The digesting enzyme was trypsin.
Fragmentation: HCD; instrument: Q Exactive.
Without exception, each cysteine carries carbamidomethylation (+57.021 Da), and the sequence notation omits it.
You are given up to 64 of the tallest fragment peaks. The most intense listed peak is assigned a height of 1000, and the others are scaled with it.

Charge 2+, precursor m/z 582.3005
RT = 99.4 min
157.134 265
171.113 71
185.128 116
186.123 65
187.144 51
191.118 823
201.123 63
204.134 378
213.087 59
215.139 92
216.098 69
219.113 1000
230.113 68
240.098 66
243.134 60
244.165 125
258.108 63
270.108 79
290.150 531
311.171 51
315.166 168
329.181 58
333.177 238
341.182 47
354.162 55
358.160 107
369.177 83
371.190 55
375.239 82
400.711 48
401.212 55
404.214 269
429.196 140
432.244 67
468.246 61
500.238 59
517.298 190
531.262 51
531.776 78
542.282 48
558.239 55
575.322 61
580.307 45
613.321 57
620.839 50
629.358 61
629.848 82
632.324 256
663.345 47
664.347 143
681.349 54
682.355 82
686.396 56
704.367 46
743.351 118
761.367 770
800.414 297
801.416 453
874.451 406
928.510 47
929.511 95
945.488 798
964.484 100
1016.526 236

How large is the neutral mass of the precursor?
1162.586 Da, calculated as (m/z − 1.00728) × 2.

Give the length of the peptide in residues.
Peptide length = 11 residues.

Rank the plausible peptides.
FAAIEDIAEGK (firm, 99%)

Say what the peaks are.
y2 (204.134); y3 (333.177); y4 (404.214); y5 (517.298); y6 (632.324); y7 (761.367); y8 (874.451); y9 (945.488); y10 (1016.526); b2 (219.113); b3 (290.150); y2-H2O (186.123); y3-H2O (315.166); y7-H2O (743.351); a2 (191.118); internal-AI-CO (157.134); internal-AI (185.128); internal-IE-CO (215.139); internal-AEG-H2O (240.098); internal-IE (243.134); internal-AEG (258.108); internal-IED (358.160); internal-IAEG (371.190); internal-AIED (429.196)